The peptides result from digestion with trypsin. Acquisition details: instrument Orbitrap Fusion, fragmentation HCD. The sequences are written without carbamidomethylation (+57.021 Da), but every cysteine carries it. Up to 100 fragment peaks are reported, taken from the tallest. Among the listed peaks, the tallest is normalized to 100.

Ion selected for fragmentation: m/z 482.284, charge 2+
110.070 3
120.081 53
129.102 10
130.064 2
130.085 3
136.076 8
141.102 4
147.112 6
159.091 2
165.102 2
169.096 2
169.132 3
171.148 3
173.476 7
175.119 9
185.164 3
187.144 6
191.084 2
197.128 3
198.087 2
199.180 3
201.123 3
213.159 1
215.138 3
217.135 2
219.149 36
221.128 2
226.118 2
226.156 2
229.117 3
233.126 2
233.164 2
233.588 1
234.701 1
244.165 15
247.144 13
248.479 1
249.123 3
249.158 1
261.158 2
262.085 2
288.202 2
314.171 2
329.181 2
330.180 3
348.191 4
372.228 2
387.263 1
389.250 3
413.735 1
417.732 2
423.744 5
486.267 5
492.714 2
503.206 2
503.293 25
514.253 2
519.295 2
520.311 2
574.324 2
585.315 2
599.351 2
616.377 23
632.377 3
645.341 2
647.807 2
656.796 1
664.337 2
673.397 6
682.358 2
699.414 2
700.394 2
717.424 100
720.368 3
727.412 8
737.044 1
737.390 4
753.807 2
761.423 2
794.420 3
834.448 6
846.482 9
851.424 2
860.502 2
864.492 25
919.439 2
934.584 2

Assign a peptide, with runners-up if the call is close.
VFTINTLR
Estimated confidence: confident, 99%
Alternative assignments: -

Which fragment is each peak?
717.424 [y6] | 120.081 [F immonium] | 219.149 [a2] | 864.492 [y7] | 503.293 [y4] | 616.377 [y5] | 247.144 [b2] | 175.119 [y1] | 846.482 [y7-H2O] | 187.144 [TI-CO internal] | 423.744 [y7-H2O^2] | 486.267 [y4-NH3] | 348.191 [b3] | 197.128 [TI-H2O internal] | 330.180 [b3-H2O] | 215.138 [TI internal] | 389.250 [y3] | 249.123 [FT internal] | 221.128 [FT-CO internal] | 599.351 [y5-NH3] | 700.394 [y6-NH3] | 288.202 [y2] | 699.414 [y6-H2O] | 372.228 [y3-NH3] | 329.181 [TIN internal]

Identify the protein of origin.
Cytochrome P450, family 2, subfamily c, polypeptide 67 (Cyp2c67, Q569X9), residues 125 to 132.

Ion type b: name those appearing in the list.
b2 and b3.

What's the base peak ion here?
The signal at m/z 717.424 corresponds to y6, namely the last 6 residues (TINTLR), charge 1+.